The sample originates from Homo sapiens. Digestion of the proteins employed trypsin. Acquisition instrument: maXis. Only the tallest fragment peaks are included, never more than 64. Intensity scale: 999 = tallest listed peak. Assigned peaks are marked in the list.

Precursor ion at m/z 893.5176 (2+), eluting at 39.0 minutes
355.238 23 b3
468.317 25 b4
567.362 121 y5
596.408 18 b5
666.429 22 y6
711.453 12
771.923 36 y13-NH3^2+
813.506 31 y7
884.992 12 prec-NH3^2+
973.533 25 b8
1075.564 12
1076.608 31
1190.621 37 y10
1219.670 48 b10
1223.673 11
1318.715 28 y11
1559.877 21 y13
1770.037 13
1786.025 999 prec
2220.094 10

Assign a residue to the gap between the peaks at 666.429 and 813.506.
Measured gap 147.077 versus residue mass 147.068: a match to phenylalanine (F).

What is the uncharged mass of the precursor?
1785.021 Da [(m/z − 1.00728) × 2].

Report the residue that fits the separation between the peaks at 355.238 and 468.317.
Subtraction gives 113.079, which matches the residue mass of leucine or isoleucine (L/I) (113.084).

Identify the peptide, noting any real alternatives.
LLQLKDFDFVPPVVR, probability 99%